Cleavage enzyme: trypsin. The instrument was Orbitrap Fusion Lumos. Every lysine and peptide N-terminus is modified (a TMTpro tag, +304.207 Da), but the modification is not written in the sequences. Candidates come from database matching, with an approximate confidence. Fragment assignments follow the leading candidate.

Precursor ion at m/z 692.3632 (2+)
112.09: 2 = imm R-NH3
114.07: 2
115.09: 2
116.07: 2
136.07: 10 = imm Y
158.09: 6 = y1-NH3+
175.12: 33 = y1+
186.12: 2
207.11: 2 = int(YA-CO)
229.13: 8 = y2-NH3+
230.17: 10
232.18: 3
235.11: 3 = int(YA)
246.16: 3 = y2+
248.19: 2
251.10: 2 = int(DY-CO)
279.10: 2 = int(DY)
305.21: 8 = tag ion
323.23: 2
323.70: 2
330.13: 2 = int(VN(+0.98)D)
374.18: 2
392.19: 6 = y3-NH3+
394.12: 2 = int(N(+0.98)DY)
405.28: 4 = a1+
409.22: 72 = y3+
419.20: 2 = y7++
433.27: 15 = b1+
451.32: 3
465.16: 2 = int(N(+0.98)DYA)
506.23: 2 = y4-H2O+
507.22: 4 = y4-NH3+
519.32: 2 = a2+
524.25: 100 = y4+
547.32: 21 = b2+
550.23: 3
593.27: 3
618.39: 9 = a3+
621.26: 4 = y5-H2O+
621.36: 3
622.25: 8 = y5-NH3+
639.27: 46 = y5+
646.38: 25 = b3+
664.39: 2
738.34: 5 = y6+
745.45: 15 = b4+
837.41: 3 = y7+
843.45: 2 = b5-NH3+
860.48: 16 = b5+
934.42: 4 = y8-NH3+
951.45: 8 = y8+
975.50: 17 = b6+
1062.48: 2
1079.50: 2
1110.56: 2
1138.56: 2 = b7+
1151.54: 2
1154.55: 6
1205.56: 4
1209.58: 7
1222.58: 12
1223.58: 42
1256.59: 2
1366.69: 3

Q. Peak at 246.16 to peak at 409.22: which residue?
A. For a gap of 163.06, the match is tyrosine (Y), with residue mass 163.06.

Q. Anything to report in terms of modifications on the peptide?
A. Yes. Modification(s): deamidation on N5.

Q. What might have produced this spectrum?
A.
- QNVVN(+0.98)DYAR, 0.99